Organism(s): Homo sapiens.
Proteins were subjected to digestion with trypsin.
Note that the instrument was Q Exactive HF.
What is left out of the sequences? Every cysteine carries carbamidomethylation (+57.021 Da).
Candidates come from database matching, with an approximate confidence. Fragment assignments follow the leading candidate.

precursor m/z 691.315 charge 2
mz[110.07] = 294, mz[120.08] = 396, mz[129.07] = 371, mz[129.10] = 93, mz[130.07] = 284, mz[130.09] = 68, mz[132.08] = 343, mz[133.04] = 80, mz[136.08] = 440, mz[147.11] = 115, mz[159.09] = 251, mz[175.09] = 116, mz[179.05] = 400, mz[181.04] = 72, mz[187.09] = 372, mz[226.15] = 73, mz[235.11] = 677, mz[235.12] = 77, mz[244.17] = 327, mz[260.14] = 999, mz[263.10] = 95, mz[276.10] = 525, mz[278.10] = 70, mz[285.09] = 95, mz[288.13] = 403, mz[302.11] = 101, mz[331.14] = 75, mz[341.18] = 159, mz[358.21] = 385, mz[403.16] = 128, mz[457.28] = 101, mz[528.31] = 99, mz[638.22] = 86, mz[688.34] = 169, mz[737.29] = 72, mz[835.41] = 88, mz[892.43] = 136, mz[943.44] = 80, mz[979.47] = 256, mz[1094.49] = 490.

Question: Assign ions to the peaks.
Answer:
* 147.11 = y1 +K
* 244.17 = y2 +P
* 358.21 = y3 +N
* 457.28 = y4 +V
* 528.31 = y5 +A
* 688.34 = y6 +C
* 835.41 = y7 +F
* 892.43 = y8 +G
* 979.47 = y9 +S
* 1094.49 = y10 +D
* 288.13 = b2 +TW
* 403.16 = b3 +D
* 129.10 = y1-H2O
* 130.09 = y1-NH3
* 226.15 = y2-H2O
* 341.18 = y3-NH3
* 260.14 = a2
* 302.11 = int(WD)
* 331.14 = int(CAV)
* 120.08 = F immonium
* 133.04 = C(cam) immonium
* 159.09 = W immonium

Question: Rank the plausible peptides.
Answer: {"TWDSGFCAVNPK": "99%"}

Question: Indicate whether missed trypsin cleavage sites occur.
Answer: Zero.